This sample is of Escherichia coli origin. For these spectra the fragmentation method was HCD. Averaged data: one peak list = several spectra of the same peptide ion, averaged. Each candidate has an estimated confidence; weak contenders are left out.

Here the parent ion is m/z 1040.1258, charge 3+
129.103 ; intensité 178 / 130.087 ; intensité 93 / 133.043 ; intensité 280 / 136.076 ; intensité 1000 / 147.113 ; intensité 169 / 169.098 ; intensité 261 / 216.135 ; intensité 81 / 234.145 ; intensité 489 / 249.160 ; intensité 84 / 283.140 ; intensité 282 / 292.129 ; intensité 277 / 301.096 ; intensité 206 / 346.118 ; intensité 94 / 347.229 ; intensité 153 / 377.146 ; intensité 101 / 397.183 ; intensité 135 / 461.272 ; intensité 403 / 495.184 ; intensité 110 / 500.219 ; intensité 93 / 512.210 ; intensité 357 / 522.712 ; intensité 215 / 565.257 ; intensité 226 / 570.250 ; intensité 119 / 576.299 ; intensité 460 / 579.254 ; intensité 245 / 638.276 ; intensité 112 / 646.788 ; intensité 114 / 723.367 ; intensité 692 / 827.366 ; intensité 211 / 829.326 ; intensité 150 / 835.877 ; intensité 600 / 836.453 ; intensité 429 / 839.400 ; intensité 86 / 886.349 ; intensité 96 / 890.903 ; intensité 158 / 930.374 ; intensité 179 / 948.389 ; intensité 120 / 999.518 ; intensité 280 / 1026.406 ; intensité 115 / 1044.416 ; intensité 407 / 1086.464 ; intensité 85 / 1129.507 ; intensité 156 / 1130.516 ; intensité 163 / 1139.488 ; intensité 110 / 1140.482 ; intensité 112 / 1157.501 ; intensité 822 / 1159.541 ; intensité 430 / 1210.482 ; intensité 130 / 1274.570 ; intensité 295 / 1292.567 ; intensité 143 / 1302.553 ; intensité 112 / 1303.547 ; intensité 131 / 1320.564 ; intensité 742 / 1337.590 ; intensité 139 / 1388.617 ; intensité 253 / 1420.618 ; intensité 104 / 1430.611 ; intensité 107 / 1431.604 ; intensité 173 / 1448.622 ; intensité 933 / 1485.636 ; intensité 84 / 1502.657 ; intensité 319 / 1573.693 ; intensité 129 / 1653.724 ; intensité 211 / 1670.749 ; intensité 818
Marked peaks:
  129.103 y_1-18
  130.087 y_1-17
  133.043 imm(C(cam))
  136.076 imm(Y)
  147.113 y_1
  169.098 int. PA
  216.135 y_2-18
  234.145 y_2
  283.140 int. PAN
  292.129 int. YQ
  301.096 b_3-18
  346.118 int. C(+57.02)GQ
  347.229 y_3
  377.146 int. FDN
  397.183 int. PANN
  461.272 y_4
  512.210 int. PANND
  522.712 b_10(2+)
  570.250 b_11-18(2+)
  576.299 y_5
  579.254 b_11(2+)
  723.367 y_6
  827.366 y_14-17(2+)
  829.326 b_8
  835.877 y_14(2+)
  836.453 y_7
  890.903 y_15-18(2+)
  930.374 b_9
  999.518 y_8
  1026.406 b_10-18
  1044.416 b_10
  1129.507 a_11
  1130.516 a_11 13C
  1139.488 b_11-18
  1140.482 b_11-17
  1157.501 b_11
  1159.541 y_9
  1274.570 y_10
  1292.567 a_12
  1302.553 b_12-18
  1303.547 b_12-17
  1320.564 b_12
  1388.617 y_11
  1420.618 a_13
  1430.611 b_13-18
  1431.604 b_13-17
  1448.622 b_13
  1485.636 y_12-17
  1502.657 y_12
  1573.693 y_13
  1653.724 y_14-17
  1670.749 y_14
Interpretation: ASC(+57.02)GQTSHTNLYQPANNDC(+57.02)YLFDNLSK, confident, 99%
Modified residues: carbamidomethylation on C3 and carbamidomethylation on C19 | Calculated monoisotopic mass: 3117.3556 Da | Share of listed intensity explained: 92% | From protein: Cellulose biosynthesis protein BcsG (bcsG, P37659) | Residues the ladder does not order: A1-H8